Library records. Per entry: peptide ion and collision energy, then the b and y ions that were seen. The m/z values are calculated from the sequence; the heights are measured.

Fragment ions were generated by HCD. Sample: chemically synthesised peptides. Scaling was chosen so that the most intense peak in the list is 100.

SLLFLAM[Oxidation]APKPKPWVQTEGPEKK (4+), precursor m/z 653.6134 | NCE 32
147.113 16 y1
201.123 100 b2
275.208 18 y2
314.207 29 b3
461.276 5 b4
501.303 5 y4
558.325 19 y5
649.841 20 y11^2+
656.352 6 y17^3+
680.031 43 y18^3+
687.367 6 y6
717.726 71 y19^3+
762.414 18 y13^2+
766.749 79 y20^3+
788.415 17 y7
792.432 3 b7
804.443 63 y21^3+
826.462 7 y14^2+
874.988 41 y15^2+
910.507 22 y16^2+
916.473 18 y8
984.025 13 y17^2+
1015.542 12 y9
1019.543 28 y18^2+
1076.085 11 y19^2+
1298.674 9 y11
1523.822 5 y13

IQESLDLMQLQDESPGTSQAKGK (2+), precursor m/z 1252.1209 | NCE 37
204.134 16 y2
242.150 53 b2
332.229 13 y3
371.193 27 b3
403.266 29 y4
458.225 15 b4
618.357 22 y6
686.336 19 b6
799.420 11 b7
873.479 100 y9
960.511 32 y10
1089.553 27 y11
1204.580 19 y12
1332.639 12 y13
1445.723 20 y14

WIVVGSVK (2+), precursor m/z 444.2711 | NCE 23
300.171 33 b2
390.235 6 y4
399.239 5 b3
489.303 17 y5
498.307 1 b4
588.372 100 y6
701.456 21 y7

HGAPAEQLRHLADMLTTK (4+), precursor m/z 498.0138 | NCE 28
147.113 17 y1
195.088 6 b2
248.160 7 y2
266.125 18 b3
282.132 2 b6^2+
349.208 10 y3
366.525 13 b10^3+
404.220 19 b11^3+
427.899 18 b12^3+
434.215 21 b5
446.744 2 y8^2+
462.292 13 y4
466.241 43 b13^3+
480.754 10 b9^2+
509.921 7 b14^3+
547.616 4 b15^3+
549.284 100 b10^2+
563.257 4 b6
575.310 26 y15^3+
581.298 3 b16^3+
593.324 19 y10^2+
593.333 19 y5
641.344 4 b12^2+
649.866 14 y11^2+
691.316 4 b7
698.858 18 b13^2+
708.360 41 y6
713.895 11 y12^2+
764.378 9 b14^2+
778.417 8 y13^2+
779.397 29 y7
862.462 4 y15^2+

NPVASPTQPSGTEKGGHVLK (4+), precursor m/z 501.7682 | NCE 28
147.113 3 y1
212.103 3 b2
260.197 5 y2
311.171 12 b3
359.265 1 y3
369.735 1 y7^2+
382.208 7 b4
403.891 17 y12^3+
469.241 19 b5
512.611 2 y15^3+
513.291 5 y10^2+
556.807 11 y11^2+
566.293 1 b6
605.333 100 y12^2+
610.367 4 y6
667.341 5 b7
669.362 3 y13^2+
719.886 1 y14^2+
738.462 2 y7
768.412 1 y15^2+
795.400 2 b8
867.505 1 y8
1025.574 2 y10
1112.606 1 y11

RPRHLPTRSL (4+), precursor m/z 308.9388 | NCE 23
110.071 13 immonium H
132.102 2 y1
183.112 9 b4^3+
205.635 5 b3^2+
274.164 100 b4^2+
275.164 4 y7^3+
287.171 30 y5^2+
330.706 41 b5^2+
338.874 10 b8^3+
367.884 9 b9^3+
375.235 12 y3
410.262 18 b3
476.283 36 y4
547.321 2 b4
573.336 48 y5

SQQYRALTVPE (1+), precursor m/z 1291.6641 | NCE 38
216.098 87 b2
245.113 47 y2
344.156 100 b3
507.220 30 b4
663.321 58 b5
734.358 12 b6
785.452 8 y7
847.442 8 b7
948.490 26 b8
948.515 26 y8
1047.558 13 b9
1076.573 2 y9
1144.611 4 b10

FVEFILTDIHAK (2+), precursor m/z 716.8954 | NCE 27
147.113 3 y1
218.150 7 y2
247.144 56 b2
355.209 16 y3
376.187 46 b3
399.229 2 y7^2+
455.771 2 y8^2+
468.293 13 y4
523.255 28 b4
529.306 4 y9^2+
583.320 16 y5
593.827 18 y10^2+
636.339 16 b5
643.361 6 y11^2+
684.367 53 y6
749.423 5 b6
797.452 100 y7
910.536 55 y8
965.498 1 b8
1057.604 51 y9
1186.647 65 y10
1215.641 1 b10
1285.715 1 y11
1286.678 1 b11

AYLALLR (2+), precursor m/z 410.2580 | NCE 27
175.119 7 y1
235.108 31 b2
288.203 4 y2
293.208 2 y5^2+
348.192 5 b3
374.739 1 y6^2+
401.287 16 y3
419.229 1 b4
472.324 61 y4
585.408 100 y5
748.472 5 y6

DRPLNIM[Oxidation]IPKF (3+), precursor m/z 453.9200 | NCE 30
166.086 26 y1
196.121 1 y3^2+
272.135 14 b2
294.181 24 y2
298.661 6 b5^2+
326.180 4 y5^2+
355.203 6 b6^2+
369.188 5 b3
382.722 6 y6^2+
391.234 74 y3
428.721 4 b7^2+
482.272 27 b4
504.318 26 y4
596.315 100 b5
651.353 21 y5
709.399 25 b6
764.438 6 y6
856.435 10 b7
878.480 2 y7